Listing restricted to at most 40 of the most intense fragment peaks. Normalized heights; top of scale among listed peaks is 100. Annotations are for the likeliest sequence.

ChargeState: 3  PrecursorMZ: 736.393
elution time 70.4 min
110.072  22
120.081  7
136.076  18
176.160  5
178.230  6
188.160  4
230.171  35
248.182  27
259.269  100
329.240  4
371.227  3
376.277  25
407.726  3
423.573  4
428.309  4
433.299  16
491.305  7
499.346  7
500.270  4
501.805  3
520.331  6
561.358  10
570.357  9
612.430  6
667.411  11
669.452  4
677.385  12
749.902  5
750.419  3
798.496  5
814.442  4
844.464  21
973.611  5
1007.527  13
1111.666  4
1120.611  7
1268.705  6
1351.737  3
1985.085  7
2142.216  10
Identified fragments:
376.277	y1
491.305	y2
677.385	y3
814.442	y4
407.726	y4++
329.240	b1
428.309	b2
499.346	b3
612.430	b4
669.452	b5
798.496	b6
110.072	imm(H)
136.076	imm(Y)
230.171	whole tag
Candidates:
* [TMT6plex]-VVAIGEM[Oxidation]GLDYHWDK[TMT6plex]	high, 99%
Modifications: a TMT 6/10/11-plex tag on the N-terminus, oxidation on M7 and a TMT 6/10/11-plex tag on K15
Elemental formula: C95[13C]8H157N21[15N]2O28S
Calculated mass: 2206.1498 Da
Share of listed intensity explained: 34%
Backbone bonds with an ion: 10 of 14
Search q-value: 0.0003
Species: Bacillus subtilis
Residues whose order the peaks leave open: M7-Y11

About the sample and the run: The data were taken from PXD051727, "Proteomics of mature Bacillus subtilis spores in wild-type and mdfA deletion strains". Sample origin: Bacillus subtilis PY79. The sample: strain: PY79; material: mature spores; extract: high pH reversed-phase peptide fraction; fraction: 4. Proteins were proteolysed with trypsin. The data come from Orbitrap Fusion.